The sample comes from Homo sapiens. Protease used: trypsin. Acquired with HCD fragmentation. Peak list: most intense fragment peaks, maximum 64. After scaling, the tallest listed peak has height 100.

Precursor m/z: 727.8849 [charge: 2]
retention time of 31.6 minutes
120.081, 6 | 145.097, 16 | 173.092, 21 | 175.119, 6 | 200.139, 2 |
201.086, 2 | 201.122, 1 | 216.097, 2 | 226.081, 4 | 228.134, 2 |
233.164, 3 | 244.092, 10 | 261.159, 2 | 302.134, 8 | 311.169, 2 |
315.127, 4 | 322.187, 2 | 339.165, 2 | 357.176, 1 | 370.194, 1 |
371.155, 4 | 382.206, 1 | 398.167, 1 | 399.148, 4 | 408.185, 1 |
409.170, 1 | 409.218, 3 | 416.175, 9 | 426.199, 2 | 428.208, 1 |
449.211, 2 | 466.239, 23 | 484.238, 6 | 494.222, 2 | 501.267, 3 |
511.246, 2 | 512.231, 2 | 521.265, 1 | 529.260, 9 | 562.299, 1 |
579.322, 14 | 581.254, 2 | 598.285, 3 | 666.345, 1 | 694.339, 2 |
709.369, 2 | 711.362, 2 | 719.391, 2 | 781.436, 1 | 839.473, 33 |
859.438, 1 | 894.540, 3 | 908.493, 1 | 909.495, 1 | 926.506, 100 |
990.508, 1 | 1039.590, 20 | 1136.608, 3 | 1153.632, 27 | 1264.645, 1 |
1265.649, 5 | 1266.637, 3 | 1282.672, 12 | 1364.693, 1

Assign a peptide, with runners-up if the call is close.
TAQ[+0.9840]NLSIFLGSFR - 0.99

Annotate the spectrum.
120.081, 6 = F immonium | 145.097, 16 = a2 | 173.092, 21 = b2 | 175.119, 6 = y1 | 200.139, 2 = NL-CO internal |
201.086, 2 = AQ[+0.9840] internal | 201.122, 1 = LS internal | 216.097, 2 = Q[+0.9840]N-CO internal | 226.081, 4 = ? | 228.134, 2 = NL internal |
233.164, 3 = IF-CO internal | 244.092, 10 = Q[+0.9840]N internal | 261.159, 2 = IF internal | 302.134, 8 = b3 | 311.169, 2 = ? |
315.127, 4 = AQ[+0.9840]N internal | 322.187, 2 = y2 | 339.165, 2 = ? | 357.176, 1 = Q[+0.9840]NL internal | 370.194, 1 = ? |
371.155, 4 = ? | 382.206, 1 = ? | 398.167, 1 = b4-H2O | 399.148, 4 = b4-NH3 | 408.185, 1 = ? |
409.170, 1 = ? | 409.218, 3 = y3 | 416.175, 9 = b4 | 426.199, 2 = ? | 428.208, 1 = ? |
449.211, 2 = y4-NH3 | 466.239, 23 = y4 | 484.238, 6 = ? | 494.222, 2 = ? | 501.267, 3 = a5 |
511.246, 2 = b5-H2O | 512.231, 2 = b5-NH3 | 521.265, 1 = ? | 529.260, 9 = b5 | 562.299, 1 = y5-NH3 |
579.322, 14 = y5 | 581.254, 2 = ? | 598.285, 3 = b6-H2O | 666.345, 1 = ? | 694.339, 2 = ? |
709.369, 2 = y6-NH3 | 711.362, 2 = b7-H2O | 719.391, 2 = ? | 781.436, 1 = ? | 839.473, 33 = y7 |
859.438, 1 = ? | 894.540, 3 = ? | 908.493, 1 = y8-H2O | 909.495, 1 = y8-H2O M+1 | 926.506, 100 = y8 |
990.508, 1 = ? | 1039.590, 20 = y9 | 1136.608, 3 = y10-NH3 | 1153.632, 27 = y10 | 1264.645, 1 = ? |
1265.649, 5 = y11-NH3 | 1266.637, 3 = ? | 1282.672, 12 = y11 | 1364.693, 1 = ?

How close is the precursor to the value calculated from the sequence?
That is an error of -0.9 ppm, since the calculated m/z is 727.8855.

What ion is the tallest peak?
You are looking at y8 at m/z 926.506, which corresponds to the last 8 residues (SIFLGSFR), charge 1+.